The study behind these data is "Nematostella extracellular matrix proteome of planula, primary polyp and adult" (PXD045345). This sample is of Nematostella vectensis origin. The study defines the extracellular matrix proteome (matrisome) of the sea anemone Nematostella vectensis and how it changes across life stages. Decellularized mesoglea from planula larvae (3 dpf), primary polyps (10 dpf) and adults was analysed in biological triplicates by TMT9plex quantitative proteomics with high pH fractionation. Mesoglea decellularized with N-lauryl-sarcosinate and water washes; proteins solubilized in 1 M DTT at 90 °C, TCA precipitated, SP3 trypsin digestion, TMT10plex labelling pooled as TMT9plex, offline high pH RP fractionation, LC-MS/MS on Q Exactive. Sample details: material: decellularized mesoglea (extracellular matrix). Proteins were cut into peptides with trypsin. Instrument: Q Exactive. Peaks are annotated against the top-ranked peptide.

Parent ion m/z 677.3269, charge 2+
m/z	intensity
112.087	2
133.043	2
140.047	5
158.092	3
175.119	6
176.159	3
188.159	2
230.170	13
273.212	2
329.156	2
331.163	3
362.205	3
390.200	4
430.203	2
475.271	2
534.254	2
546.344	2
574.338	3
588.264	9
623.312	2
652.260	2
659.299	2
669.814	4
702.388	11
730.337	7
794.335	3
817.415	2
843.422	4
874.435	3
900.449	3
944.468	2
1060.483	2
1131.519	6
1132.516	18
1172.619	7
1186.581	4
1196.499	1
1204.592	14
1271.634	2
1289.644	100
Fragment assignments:
  112.087 R-NH3 immonium
  133.043 C(cam) immonium
  158.092 y1-NH3
  175.119 y1
  230.170 cleaved tag
  329.156 y3-NH3
  362.205 a1
  390.200 b1
  430.203 y4-NH3
  588.264 b3-CH4SO
  652.260 b3
  659.299 b4-CH4SO
  702.388 y7
  730.337 b5-CH4SO
  794.335 b5
  817.415 y8
  843.422 b6-CH4SO
  900.449 y9-CH4SO
  944.468 b7-CH4SO
Best match: [+229.1629]-C[+57.0215]M[+15.9949]DAAITNGR
Match probability: 90%
Other contenders: nothing close
PTMs: a TMT 6/10/11-plex tag on the N-terminus, carbamidomethylation on C1 and oxidation on M2 | Monoisotopic mass: 1352.6380 Da | Protein's organism: Nematostella vectensis | Order not fixed by the main ion series: I6-G9